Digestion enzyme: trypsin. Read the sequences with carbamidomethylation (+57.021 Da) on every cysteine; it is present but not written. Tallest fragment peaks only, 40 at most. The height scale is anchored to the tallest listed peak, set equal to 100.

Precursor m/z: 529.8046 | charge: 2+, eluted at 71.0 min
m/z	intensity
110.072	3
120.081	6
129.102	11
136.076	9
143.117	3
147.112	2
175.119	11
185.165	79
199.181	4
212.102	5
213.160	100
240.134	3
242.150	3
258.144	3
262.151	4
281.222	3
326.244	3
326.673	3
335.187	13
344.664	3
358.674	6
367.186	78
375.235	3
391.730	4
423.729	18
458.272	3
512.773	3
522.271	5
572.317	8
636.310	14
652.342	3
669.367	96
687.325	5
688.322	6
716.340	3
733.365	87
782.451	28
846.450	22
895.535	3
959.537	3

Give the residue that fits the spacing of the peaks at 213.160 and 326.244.
The residue mass of leucine or isoleucine (L/I) is 113.084, which matches the gap of 113.084.

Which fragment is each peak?
y1 +R 175.119, y2 +S 262.151, y3 +I 375.235, y4 +M[Oxidation] 522.271, y5 +N 636.310, y6 +P 733.365, y6^2 367.186, y7 +L 846.450, y7^2 423.729, y8 +L 959.537, b2 +VL 213.160, b3 +L 326.244, y4-CH4SO 458.272, y5-CH4SO 572.317, y6-CH4SO 669.367, y6-NH3 716.340, y6-CH4SO^2 335.187, y6-NH3^2 358.674, y7-CH4SO 782.451, y7-CH4SO^2 391.730, y8-CH4SO 895.535, a2 185.165, internal PN 212.102

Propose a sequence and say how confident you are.
1) VLLPNM[Oxidation]ISR - very high

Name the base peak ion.
m/z 213.160 represents b2, namely the first 2 residues (VL), charge 1+.

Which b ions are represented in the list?
b2 and b3.